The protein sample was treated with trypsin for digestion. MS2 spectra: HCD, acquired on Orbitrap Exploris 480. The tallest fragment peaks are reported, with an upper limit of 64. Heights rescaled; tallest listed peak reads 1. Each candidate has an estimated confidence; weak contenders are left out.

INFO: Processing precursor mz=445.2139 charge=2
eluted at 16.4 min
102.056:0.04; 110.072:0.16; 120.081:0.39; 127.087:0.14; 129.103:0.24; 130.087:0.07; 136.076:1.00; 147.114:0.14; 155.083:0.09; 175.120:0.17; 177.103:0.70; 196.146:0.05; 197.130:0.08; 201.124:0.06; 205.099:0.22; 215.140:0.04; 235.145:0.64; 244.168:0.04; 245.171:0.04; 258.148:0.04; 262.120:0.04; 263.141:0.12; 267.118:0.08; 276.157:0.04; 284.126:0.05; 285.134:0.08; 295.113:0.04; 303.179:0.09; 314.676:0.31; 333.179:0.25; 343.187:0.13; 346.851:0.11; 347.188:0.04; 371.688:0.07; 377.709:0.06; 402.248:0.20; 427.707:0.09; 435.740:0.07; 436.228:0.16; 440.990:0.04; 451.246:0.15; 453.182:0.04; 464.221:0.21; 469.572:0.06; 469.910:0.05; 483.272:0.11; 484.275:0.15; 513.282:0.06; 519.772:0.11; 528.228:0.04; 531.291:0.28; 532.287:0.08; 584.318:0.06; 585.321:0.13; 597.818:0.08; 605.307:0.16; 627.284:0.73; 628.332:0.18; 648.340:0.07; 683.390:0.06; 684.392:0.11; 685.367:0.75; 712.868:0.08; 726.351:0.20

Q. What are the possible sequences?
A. YVYMGEK
Match probability: 99%

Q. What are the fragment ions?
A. 102.056 = immonium E; 129.103 = y1-H2O; 130.087 = y1-NH3; 136.076 = immonium Y; 147.114 = y1; 235.145 = a2; 258.148 = y2-H2O; 263.141 = b2; 276.157 = y2; 333.179 = y3; 464.221 = y4; 627.284 = y5; 726.351 = y6
Probably mixed in: GFGPEVQR (2+, m/z 445.23): 175.120 = y1; 205.099 = b2; 262.120 = b3; 303.179 = y2; 402.248 = y3; 531.291 = y4; 685.367 = y6